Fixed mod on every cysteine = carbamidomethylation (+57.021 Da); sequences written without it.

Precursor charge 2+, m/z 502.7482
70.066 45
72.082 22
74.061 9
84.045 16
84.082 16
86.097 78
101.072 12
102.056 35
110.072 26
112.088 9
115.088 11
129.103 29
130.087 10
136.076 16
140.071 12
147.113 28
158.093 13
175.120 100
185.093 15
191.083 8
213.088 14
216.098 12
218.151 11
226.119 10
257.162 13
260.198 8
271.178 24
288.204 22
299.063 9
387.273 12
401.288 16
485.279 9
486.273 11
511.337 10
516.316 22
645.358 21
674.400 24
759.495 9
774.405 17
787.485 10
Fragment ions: 175.120 [y1 +R], 288.204 [y2 +L], 401.288 [y3 +L], 516.316 [y4 +D], 645.358 [y5 +E], 774.405 [y6 +E], 158.093 [y1-NH3], 271.178 [y2-NH3], 213.088 [b2-H2O], 102.056 [a1], 74.061 [immonium T], 84.045 [immonium E-H2O], 86.097 [immonium L/I], 112.088 [immonium R-NH3]
Match: ETEEDLLR 0.99
Modified residues: none
Elemental formula: C41H69N11O18
Calculated monoisotopic mass: 1003.4822 Da
Bond coverage: 6 of 7
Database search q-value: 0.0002
Source protein: Diaminopimelate decarboxylase (lysA1, A0ABY3Z065)
Precursor neutral mass: 1003.482 Da
Residues whose order the peaks leave open: E1-T2

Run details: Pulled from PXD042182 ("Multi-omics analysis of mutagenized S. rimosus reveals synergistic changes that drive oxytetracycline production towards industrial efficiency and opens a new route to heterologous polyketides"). Material from Streptomyces rimosus subsp. rimosus was analysed. Experimental condition: material: cells. The protein sample was treated with trypsin for digestion. Tandem mass spectra were obtained on Q Exactive HF. Fragments with a clear isotope pattern were recalculated as singly charged ions.